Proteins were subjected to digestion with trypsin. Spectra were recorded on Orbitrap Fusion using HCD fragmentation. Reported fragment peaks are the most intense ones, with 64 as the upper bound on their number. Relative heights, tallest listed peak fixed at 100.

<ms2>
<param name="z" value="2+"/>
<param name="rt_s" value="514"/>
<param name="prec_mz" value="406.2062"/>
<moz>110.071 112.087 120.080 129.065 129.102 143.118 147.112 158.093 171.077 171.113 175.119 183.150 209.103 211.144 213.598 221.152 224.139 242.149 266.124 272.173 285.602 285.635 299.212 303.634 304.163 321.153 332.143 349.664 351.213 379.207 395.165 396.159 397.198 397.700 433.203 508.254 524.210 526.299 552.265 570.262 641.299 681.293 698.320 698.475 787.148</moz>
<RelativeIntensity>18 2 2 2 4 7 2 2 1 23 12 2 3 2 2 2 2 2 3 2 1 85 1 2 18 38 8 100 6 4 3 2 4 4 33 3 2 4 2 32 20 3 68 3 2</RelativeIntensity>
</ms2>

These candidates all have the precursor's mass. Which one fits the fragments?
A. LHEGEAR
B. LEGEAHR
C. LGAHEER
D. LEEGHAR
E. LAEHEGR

C
Counting the matched b and y ions gives 3 for A, 3 for B, 13 for C, 3 for D and 3 for E.

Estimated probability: 0.99
Ion assignments: y6++ 349.664; y4++ 285.635; y6+ 698.320; y5++ 321.153; y3+ 433.203; y4+ 570.262; b2+ 171.113; y5+ 641.299; y2+ 304.163; imm(H) 110.071; y1+ 175.119; a2+ 143.118; a4+ 351.213; b4+ 379.207; precursor-H2O++ 397.198; int. GAH 266.124; int. GAHE 395.165; int. AH 209.103; b5+ 508.254; y6-NH3+ 681.293; imm(R-NH3) 112.087; b3+ 242.149; y1-NH3+ 158.093; b3-H2O+ 224.139; int. GA 129.065